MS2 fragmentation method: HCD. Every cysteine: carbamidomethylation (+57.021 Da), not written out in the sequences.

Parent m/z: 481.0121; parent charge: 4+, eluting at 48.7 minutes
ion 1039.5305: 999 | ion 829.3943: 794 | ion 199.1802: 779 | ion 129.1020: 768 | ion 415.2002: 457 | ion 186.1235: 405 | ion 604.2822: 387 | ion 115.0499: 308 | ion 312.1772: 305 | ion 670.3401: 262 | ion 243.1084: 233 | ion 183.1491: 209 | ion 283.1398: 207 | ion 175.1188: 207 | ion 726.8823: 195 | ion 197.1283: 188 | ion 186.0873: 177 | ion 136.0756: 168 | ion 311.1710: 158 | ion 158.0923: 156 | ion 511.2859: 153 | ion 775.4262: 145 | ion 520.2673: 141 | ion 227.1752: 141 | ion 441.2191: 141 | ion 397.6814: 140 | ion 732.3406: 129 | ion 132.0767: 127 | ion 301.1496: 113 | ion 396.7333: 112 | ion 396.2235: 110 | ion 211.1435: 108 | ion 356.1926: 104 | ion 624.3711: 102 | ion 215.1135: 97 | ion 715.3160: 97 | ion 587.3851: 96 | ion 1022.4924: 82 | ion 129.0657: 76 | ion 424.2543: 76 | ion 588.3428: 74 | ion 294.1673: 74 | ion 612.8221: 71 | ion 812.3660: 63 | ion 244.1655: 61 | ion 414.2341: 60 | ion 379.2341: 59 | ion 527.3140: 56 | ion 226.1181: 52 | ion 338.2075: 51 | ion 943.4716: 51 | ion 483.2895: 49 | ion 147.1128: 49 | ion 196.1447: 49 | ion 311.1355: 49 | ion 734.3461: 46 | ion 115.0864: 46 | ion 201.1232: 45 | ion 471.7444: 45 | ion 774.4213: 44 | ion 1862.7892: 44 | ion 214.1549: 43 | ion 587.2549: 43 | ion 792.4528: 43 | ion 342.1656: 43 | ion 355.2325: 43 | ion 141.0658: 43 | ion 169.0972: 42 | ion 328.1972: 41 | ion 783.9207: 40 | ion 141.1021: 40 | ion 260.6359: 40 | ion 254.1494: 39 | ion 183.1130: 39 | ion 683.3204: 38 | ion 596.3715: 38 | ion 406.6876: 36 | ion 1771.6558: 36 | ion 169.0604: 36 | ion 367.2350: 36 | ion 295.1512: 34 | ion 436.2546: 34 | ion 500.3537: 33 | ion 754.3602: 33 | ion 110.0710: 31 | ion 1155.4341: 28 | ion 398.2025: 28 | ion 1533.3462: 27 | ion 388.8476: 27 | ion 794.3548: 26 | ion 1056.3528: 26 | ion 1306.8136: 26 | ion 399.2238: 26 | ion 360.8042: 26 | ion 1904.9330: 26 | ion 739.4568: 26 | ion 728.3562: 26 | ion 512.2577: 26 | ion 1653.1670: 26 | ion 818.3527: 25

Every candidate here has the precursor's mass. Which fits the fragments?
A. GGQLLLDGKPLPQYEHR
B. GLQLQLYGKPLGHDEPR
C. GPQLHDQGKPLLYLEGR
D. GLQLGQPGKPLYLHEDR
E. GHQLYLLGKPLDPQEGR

A
The b and y ions that match come to 16 for A, 1 for B, 3 for C, 3 for D and 1 for E.

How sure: 99%
Annotation:
y1 175.1188
y2 312.1772
y3 441.2191
y4 604.2822
y5 732.3406
y6 829.3943
y6^2 415.2002
y7^2 471.7444
y8 1039.5305
y8^2 520.2673
y10^2 612.8221
y11^2 670.3401
y12^2 726.8823
b2 115.0499
b3 243.1084
b4 356.1926
y1-NH3 158.0923
y2-H2O 294.1673
y2-NH3 295.1512
y4-NH3 587.2549
y5-NH3 715.3160
y6-NH3 812.3660
y6-NH3^2 406.6876
y13-H2O^2 774.4213
a3 215.1135
a4 328.1972
internal-PL-CO 183.1491
internal-GQ 186.0873
internal-GK 186.1235
internal-LL-CO 199.1802
internal-PL 211.1435
internal-PQ 226.1181
internal-LL 227.1752
internal-DGK 301.1496
internal-QLL 355.2325
internal-DGKP 398.2025
internal-LLDG 399.2238
internal-LDGK 414.2341
internal-PLPQ 436.2546
internal-PLPQYE 728.3562
imm H 110.0710
imm Y 136.0756